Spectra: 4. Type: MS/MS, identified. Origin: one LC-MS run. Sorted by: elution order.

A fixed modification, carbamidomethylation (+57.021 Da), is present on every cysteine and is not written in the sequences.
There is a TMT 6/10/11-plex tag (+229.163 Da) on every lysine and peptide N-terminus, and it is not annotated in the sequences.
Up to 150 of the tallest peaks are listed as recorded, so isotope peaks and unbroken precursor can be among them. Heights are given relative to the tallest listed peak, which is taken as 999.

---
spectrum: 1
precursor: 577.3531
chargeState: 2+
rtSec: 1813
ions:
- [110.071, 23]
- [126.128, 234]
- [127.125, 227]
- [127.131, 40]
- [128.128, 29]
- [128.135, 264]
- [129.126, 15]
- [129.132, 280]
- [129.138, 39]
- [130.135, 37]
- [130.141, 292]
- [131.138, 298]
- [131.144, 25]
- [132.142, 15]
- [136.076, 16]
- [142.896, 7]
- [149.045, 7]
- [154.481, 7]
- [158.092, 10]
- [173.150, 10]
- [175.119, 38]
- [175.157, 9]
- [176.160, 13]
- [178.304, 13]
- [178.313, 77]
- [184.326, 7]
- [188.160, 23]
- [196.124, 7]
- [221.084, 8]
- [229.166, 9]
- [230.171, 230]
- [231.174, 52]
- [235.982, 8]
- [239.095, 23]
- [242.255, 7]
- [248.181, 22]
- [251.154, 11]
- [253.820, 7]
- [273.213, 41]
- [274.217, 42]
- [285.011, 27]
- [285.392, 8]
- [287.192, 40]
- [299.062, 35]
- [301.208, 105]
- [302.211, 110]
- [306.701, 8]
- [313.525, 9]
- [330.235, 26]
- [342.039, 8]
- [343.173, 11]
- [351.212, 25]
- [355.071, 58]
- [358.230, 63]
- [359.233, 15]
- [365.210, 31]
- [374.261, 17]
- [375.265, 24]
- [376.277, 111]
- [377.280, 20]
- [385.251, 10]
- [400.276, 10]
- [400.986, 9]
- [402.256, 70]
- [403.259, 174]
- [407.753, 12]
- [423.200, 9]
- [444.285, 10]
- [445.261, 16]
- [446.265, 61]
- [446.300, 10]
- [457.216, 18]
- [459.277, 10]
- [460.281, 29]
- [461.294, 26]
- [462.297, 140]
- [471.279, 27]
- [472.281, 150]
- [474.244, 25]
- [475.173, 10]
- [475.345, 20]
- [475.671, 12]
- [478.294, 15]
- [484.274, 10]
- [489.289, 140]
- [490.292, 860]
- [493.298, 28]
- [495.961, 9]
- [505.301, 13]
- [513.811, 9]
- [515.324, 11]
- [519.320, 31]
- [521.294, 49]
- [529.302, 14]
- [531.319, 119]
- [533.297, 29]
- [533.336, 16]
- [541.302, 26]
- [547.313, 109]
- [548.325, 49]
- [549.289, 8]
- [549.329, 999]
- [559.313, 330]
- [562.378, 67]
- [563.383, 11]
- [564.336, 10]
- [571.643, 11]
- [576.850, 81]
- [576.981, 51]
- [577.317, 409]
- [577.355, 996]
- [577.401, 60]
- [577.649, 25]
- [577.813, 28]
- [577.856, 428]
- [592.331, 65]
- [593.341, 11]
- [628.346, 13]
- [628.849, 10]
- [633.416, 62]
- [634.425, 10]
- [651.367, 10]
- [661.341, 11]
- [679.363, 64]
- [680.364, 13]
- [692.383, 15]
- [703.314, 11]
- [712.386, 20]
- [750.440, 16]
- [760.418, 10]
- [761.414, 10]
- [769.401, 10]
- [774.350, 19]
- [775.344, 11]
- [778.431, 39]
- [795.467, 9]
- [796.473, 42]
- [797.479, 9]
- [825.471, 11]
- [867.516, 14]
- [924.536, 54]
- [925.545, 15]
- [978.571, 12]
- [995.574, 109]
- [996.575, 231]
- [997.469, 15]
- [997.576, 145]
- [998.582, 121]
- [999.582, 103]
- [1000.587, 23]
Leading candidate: GAYASVK
Confidence: highly likely, 90%
Mods: only the fixed ones
Formula: C47[13C]8H90N10[15N]2O14
Error: +0.7 ppm
Measured neutral mass: 1152.692 Da
Ions assigned: 577.355 (prec++), 131.138 (tag reporter), 130.141 (tag reporter), 129.132 (tag reporter), 128.135 (tag reporter), 126.128 (tag reporter), 230.171 (cleaved tag), 127.125 (tag reporter), 376.277 (y1), 562.378 (y3), 592.331 (b4), 679.363 (b5), 358.230 (b2), 633.416 (y4), 231.174 (cleaved tag iso1), 521.294 (b3), 796.473 (y5), 127.131 (tag reporter), 287.192 (b1), 778.431 (b6), 129.138 (tag reporter), 130.135 (tag reporter), 128.128 (tag reporter), 493.298 (a3), 330.235 (a2), 131.144 (tag reporter), 377.280 (y1 iso1), 475.345 (y2), 750.440 (a6), 136.076 (immonium Y), 129.126 (tag reporter), 132.142 (tag reporter iso1), 359.233 (b2 iso1), 867.516 (y6), 680.364 (b5 iso1), 563.383 (y3 iso1), 564.336 (a4), 651.367 (a5), 760.418 (b6-H2O), 761.414 (b6-H2O iso1), 634.425 (y4 iso1), 797.479 (y5 iso1)

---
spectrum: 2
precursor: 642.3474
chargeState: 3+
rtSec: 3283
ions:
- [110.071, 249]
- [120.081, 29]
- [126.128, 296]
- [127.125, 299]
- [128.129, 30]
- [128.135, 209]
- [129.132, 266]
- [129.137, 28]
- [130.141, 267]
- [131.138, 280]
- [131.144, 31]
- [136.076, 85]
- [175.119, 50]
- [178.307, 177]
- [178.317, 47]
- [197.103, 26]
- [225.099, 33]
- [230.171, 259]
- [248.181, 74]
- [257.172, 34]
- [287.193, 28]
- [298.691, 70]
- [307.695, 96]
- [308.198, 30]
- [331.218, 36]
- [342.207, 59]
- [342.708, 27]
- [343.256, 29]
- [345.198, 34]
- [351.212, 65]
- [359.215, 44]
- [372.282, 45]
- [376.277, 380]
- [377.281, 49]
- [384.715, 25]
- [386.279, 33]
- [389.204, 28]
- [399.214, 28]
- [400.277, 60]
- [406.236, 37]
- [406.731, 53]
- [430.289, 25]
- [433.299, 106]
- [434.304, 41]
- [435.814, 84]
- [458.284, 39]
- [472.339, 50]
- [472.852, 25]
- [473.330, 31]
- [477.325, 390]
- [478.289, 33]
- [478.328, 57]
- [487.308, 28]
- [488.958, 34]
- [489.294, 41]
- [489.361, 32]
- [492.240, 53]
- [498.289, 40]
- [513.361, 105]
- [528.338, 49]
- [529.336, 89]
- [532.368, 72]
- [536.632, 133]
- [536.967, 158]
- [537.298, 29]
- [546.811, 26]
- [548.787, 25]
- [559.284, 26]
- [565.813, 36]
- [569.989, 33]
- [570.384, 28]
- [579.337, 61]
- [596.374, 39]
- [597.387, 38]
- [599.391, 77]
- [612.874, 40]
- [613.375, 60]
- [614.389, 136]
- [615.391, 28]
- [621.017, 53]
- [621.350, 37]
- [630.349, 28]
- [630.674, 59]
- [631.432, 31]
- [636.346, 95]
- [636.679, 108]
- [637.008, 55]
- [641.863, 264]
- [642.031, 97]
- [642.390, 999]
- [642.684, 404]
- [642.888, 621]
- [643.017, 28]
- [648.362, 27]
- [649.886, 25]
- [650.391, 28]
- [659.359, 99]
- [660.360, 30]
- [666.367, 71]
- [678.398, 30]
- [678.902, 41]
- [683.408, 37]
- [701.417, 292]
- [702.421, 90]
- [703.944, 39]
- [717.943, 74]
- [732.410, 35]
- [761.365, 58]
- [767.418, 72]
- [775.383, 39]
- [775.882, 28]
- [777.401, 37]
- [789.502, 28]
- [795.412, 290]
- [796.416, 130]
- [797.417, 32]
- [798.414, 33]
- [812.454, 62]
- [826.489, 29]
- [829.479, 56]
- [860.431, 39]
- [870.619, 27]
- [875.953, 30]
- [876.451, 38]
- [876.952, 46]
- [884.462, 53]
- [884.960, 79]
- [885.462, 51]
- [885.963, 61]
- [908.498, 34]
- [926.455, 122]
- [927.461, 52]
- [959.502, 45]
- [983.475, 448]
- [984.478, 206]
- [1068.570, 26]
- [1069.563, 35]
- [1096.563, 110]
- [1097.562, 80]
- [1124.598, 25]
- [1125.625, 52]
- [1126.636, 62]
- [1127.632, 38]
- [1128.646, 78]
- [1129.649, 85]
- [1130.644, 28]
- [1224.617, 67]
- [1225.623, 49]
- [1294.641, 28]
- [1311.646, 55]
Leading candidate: TFTSEMGLQSHTK
Confidence: almost certain, 99%
Mods: only the fixed ones
Formula: C78[13C]8H139N19[15N]2O26S
Error: +3.8 ppm
Measured neutral mass: 1924.020 Da
Ions assigned: 983.475 (b7), 477.325 (y2), 376.277 (y1), 127.125 (tag reporter), 126.128 (tag reporter), 701.417 (y4), 795.412 (b5), 131.138 (tag reporter), 130.141 (tag reporter), 129.132 (tag reporter), 230.171 (cleaved tag), 110.071 (immonium H), 128.135 (tag reporter), 984.478 (b7 iso1), 614.389 (y3), 796.416 (b5 iso1), 926.455 (b6), 1096.563 (b8), 636.679 (prec-H2O+++ iso1), 307.695 (y3++), 636.346 (prec-H2O+++), 702.421 (y4 iso1), 1097.562 (b8 iso1), 767.418 (a5), 666.367 (b4), 298.691 (y3-H2O++), 1224.617 (b9), 351.212 (y4++), 812.454 (y5-NH3), 579.337 (b3), 342.207 (y4-H2O++), 478.328 (y2 iso1), 829.479 (y5), 637.008 (prec-H2O+++ iso2), 1311.646 (b10), 406.731 (y5-NH3++), 927.461 (b6 iso1), 1225.623 (b9 iso1), 377.281 (y1 iso1), 596.374 (y3-H2O), 775.383 (b12++), 777.401 (b5-H2O), 406.236 (y5-H2O++), 683.408 (y4-H2O), 331.218 (b1), 565.813 (y8++), 225.099 (internal-SH), 478.289 (b2), 797.417 (b5 iso2), 131.144 (tag reporter), 128.129 (tag reporter), 308.198 (y3++ iso1), 120.081 (immonium F), 1294.641 (b10-NH3), 129.137 (tag reporter), 775.882 (b12++ iso1), 615.391 (y3 iso1), 342.708 (y4-H2O++ iso1), 648.362 (b4-H2O), 1068.570 (a8), 197.103 (internal-SH-CO)

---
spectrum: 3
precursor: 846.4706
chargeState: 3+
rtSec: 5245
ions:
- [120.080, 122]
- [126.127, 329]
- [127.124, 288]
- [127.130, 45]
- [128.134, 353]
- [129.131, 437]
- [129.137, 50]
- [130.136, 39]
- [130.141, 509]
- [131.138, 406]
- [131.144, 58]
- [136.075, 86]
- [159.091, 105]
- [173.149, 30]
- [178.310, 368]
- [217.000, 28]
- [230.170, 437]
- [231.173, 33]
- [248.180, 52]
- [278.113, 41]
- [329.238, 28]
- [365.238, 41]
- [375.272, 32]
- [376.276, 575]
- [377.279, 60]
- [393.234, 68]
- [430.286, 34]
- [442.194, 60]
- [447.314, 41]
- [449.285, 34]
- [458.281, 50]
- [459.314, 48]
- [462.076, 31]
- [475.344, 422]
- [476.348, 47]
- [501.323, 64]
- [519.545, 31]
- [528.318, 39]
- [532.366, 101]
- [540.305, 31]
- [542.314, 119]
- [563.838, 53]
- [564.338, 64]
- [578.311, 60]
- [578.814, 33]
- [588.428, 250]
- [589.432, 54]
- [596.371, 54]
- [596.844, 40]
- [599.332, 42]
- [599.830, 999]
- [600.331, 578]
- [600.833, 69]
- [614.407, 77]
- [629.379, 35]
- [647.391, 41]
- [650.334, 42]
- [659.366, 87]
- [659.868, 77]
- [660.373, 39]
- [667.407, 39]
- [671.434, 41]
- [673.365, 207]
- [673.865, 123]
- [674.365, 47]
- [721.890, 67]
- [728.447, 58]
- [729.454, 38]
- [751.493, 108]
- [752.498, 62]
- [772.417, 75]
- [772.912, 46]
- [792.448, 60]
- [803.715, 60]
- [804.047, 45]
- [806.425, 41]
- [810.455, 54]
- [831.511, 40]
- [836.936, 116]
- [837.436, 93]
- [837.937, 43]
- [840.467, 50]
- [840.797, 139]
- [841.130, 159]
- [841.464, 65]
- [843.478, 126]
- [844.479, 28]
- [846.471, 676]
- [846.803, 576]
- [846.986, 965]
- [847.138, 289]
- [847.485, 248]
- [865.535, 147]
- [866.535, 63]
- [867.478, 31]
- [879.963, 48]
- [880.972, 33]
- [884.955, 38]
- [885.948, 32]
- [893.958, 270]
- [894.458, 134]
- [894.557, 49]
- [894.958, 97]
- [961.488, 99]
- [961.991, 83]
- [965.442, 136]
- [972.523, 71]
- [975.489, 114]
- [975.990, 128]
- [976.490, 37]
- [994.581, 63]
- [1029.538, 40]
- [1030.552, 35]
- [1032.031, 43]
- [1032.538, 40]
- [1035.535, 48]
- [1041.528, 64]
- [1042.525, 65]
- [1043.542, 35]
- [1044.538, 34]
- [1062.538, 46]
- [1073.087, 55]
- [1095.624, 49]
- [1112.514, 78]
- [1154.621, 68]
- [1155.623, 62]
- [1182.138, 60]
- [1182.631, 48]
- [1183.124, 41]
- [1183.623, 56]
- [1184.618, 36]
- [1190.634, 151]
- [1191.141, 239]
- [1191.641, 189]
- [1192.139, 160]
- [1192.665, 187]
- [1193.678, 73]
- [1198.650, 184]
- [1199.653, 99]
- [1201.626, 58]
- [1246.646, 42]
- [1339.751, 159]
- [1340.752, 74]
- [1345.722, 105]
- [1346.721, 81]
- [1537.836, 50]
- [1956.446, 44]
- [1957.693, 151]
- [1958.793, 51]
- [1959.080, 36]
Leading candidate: YFKGEDFPTENYIVK
Confidence: almost certain, 99%
Mods: only the fixed ones
Formula: C112[13C]12H184N21[15N]3O32
Error: +3.1 ppm
Measured neutral mass: 2536.390 Da
Ions assigned: 599.830 (b6++), 846.471 (prec+++), 600.331 (b6++ iso1), 846.803 (prec+++ iso1), 376.276 (y1), 130.141 (tag reporter), 230.170 (cleaved tag), 129.131 (tag reporter), 475.344 (y2), 131.138 (tag reporter), 128.134 (tag reporter), 126.127 (tag reporter), 847.138 (prec+++ iso2), 127.124 (tag reporter), 893.958 (b11++), 588.428 (y3), 673.365 (b7++), 1198.650 (b6), 841.130 (prec-NH3+++ iso1), 1339.751 (y9), 865.535 (y5), 840.797 (prec-NH3+++), 894.458 (b11++ iso1), 975.990 (b12++ iso1), 673.865 (b7++ iso1), 120.080 (immonium F), 542.314 (b5++), 836.936 (b10++), 975.489 (b12++), 751.493 (y4), 1345.722 (b7), 1199.653 (b6 iso1), 894.958 (b11++ iso2), 837.436 (b10++ iso1), 136.075 (immonium Y), 1346.721 (b7 iso1), 772.417 (b9++), 1340.752 (y9 iso1), 600.833 (b6++ iso2), 393.234 (b1), 721.890 (b8++), 841.464 (prec-NH3+++ iso2), 994.581 (y6), 866.535 (y5 iso1), 752.498 (y4 iso1), 442.194 (internal-PTEN), 377.279 (y1 iso1), 131.144 (tag reporter), 1073.087 (y14++), 589.432 (y3 iso1), 129.137 (tag reporter), 840.467 (prec-H2O+++), 1095.624 (y7), 674.365 (b7++ iso2), 476.348 (y2 iso1), 772.912 (b9++ iso1), 127.130 (tag reporter), 837.937 (b10++ iso2), 1032.031 (b13++), 365.238 (a1), 278.113 (internal-NY), 596.844 (y8++), 1032.538 (b13++ iso1), 130.136 (tag reporter), 884.955 (b11-H2O++), 976.490 (b12++ iso2), 449.285 (b3++), 231.173 (cleaved tag iso1), 540.305 (b2)

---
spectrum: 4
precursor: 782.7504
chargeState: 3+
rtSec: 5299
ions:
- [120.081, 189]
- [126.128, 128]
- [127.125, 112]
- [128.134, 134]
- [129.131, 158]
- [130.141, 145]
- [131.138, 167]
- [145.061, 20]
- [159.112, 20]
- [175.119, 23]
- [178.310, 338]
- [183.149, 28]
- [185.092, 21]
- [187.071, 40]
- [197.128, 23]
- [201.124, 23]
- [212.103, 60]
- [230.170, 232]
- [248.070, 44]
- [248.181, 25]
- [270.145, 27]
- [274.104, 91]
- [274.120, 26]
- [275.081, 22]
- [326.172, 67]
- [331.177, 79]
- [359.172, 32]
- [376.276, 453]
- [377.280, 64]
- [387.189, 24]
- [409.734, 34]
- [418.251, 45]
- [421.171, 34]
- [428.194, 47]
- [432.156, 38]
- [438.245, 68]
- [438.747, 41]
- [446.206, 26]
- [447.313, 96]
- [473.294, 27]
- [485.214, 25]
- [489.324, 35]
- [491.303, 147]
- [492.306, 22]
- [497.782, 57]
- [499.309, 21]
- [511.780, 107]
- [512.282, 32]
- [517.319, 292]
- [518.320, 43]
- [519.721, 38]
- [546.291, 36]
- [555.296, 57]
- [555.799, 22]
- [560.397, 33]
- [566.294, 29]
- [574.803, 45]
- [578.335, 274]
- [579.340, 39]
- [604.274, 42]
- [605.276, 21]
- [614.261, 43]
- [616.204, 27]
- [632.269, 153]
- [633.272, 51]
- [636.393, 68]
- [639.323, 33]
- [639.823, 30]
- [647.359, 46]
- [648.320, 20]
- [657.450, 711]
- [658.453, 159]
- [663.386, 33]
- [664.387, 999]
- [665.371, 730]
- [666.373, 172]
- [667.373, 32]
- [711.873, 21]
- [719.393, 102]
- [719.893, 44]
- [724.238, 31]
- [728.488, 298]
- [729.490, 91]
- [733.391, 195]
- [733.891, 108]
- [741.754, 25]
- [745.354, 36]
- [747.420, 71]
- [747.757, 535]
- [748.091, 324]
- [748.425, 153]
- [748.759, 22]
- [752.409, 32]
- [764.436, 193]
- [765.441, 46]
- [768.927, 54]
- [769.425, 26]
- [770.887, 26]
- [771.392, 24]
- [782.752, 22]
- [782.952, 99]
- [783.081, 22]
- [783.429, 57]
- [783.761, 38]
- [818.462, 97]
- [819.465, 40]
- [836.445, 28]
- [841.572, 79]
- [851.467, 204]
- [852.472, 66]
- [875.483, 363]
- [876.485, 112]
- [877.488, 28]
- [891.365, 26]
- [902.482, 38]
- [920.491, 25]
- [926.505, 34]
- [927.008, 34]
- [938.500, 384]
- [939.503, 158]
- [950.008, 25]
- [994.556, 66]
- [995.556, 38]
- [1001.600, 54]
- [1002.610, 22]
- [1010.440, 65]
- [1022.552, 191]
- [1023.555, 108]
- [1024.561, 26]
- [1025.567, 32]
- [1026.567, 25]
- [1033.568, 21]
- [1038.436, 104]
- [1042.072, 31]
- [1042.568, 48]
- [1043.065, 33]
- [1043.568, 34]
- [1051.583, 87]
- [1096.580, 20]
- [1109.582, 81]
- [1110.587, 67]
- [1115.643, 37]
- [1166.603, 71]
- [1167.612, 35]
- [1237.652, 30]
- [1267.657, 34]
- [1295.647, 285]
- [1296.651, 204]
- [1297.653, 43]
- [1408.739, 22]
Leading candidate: STVFPGGFSGEISSVSSDK
Confidence: almost certain, 99%
Mods: only the fixed ones
Formula: C98[13C]8H166N22[15N]2O35
Error: +5.8 ppm
Measured neutral mass: 2345.229 Da
Ions assigned: 664.387 (b4), 665.371 (y4), 376.276 (y1), 938.500 (y7), 875.483 (b7), 517.319 (b3), 1295.647 (b11), 578.335 (y3), 230.170 (cleaved tag), 1296.651 (b11 iso1), 851.467 (y6), 764.436 (y5), 1022.552 (b8), 120.081 (immonium F), 666.373 (y4 iso1), 131.138 (tag reporter), 129.131 (tag reporter), 939.503 (y7 iso1), 491.303 (y2), 130.141 (tag reporter), 128.134 (tag reporter), 126.128 (tag reporter), 876.485 (b7 iso1), 127.125 (tag reporter), 1023.555 (b8 iso1), 818.462 (b6), 274.104 (internal-SGE), 1051.583 (y8), 1109.582 (b9), 1166.603 (b10), 636.393 (a4), 1110.587 (b9 iso1), 852.472 (y6 iso1), 994.556 (a8), 377.280 (y1 iso1), 212.103 (internal-PGG), 647.359 (y4-H2O), 765.441 (y5 iso1), 418.251 (b2), 1297.653 (b11 iso2), 518.320 (b3 iso1), 187.071 (internal-GE), 819.465 (b6 iso1), 579.340 (y3 iso1), 995.556 (a8 iso1), 489.324 (a3), 1167.612 (b10 iso1), 421.171 (internal-FSGE), 1267.657 (a11), 359.172 (internal-FPGG), 1025.567 (b8 iso3), 667.373 (y4 iso2), 1237.652 (y10), 877.488 (b7 iso2), 473.294 (y2-H2O), 1024.561 (b8 iso2), 446.206 (internal-PGGFS), 920.491 (y7-H2O), 387.189 (internal-SGEI), 201.124 (internal-TV), 782.752 (prec+++), 1408.739 (b12), 492.306 (y2 iso1), 783.081 (prec+++ iso1), 1033.568 (y8-H2O), 499.309 (b3-H2O), 145.061 (internal-SG)

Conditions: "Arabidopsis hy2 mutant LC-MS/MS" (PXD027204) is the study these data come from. The sample comes from Arabidopsis thaliana. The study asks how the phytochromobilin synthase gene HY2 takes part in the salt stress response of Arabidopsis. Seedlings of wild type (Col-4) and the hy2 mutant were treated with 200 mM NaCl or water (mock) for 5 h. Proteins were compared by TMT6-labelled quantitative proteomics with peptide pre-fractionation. Recorded for this sample: strain: Col-4; material: seedlings; genotype: wild type; medium: half-strength Murashige and Skoog, 1% sucrose, agar; fraction: 5. Protease used: trypsin. Spectra from Orbitrap Fusion Lumos, fragmentation method HCD.